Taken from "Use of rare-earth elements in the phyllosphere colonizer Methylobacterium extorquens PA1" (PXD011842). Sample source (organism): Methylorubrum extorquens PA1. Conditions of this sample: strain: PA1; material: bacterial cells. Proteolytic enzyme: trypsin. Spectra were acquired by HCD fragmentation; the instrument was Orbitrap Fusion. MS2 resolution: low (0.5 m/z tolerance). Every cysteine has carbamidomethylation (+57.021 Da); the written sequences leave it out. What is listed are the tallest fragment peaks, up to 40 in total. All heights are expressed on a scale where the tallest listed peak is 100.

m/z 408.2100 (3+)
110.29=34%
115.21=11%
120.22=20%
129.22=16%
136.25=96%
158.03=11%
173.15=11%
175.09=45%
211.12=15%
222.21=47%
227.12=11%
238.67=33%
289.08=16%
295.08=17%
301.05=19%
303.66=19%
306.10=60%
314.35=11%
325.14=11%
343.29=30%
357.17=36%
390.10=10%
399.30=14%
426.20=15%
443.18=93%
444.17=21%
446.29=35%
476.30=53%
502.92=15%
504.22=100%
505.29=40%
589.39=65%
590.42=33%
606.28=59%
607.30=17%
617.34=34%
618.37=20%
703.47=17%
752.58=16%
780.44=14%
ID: AREFIYHMR
Match confidence: near certain, 99%
Molecular formula: C55H83N17O13S | Monoisotopic mass: 1221.6077 Da | Explained intensity: 59% | Source protein: Energy-dependent translational throttle protein EttA (ettA, A0A1S1P0Y7) | Location: 2-10 | Neutral mass: 1221.608 Da | Residues whose order the peaks leave open: A1-E3
Peaks accounted for:
y1	175.09
y2	306.10
y3	443.18
y3^2	222.21
y4	606.28
y4^2	303.66
b3	357.17
b4	504.22
b5	617.34
b6	780.44
y1-NH3	158.03
y2-NH3	289.08
y3-NH3	426.20
b2-NH3	211.12
immonium Y	136.25
y3 M+1	444.17
b4 M+1	505.29
y4 M+1	607.30